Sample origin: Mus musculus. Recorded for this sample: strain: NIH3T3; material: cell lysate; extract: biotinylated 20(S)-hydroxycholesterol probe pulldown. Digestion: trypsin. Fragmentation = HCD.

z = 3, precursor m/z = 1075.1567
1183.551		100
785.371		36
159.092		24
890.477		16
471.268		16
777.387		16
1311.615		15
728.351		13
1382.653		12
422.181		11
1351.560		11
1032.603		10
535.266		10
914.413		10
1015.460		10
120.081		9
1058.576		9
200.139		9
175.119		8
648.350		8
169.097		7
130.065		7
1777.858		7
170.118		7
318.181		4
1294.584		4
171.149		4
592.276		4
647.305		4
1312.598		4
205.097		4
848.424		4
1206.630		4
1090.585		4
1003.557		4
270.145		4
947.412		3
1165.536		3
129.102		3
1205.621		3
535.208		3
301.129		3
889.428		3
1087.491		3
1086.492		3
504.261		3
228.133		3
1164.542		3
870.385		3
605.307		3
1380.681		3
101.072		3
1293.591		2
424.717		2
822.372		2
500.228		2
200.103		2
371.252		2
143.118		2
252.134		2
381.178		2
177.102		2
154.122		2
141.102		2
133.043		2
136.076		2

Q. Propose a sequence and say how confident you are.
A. GFIWTTGDQDTAFTNWAQPATEGPC[Carbamidomethyl]PAQR, 99%

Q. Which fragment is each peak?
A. {"y11": 1183.551, "y7": 785.371, "immonium W": 159.092, "y4": 471.268, "y12": 1311.615, "y6": 728.351, "y13": 1382.653, "y8": 914.413, "y9": 1015.460, "immonium F": 120.081, "y1": 175.119, "internal-PA": 169.097, "b3": 318.181, "y12-NH3": 1294.584, "y11^2": 592.276, "y12-H2O^2": 647.305, "b2": 205.097, "internal-PAT": 270.145, "y11-H2O": 1165.536, "internal-NW": 301.129, "y10 13C": 1087.491, "y10": 1086.492, "b4": 504.261, "b5": 605.307, "immonium Q": 101.072, "internal-NWAQ": 500.228, "internal-AQ": 200.103, "internal-PAT-H2O": 252.134, "a2": 177.102, "internal-PA-CO": 141.102, "immonium C(cam)": 133.043}

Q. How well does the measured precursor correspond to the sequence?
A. Theoretical m/z = 1075.1561, thus error = +0.5 ppm.

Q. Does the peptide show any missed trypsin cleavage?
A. The peptide contains none.

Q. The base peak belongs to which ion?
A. Ion: y11. m/z: 1183.551. Corresponds to the last 11 residues (PATEGPCPAQR), charge 1+.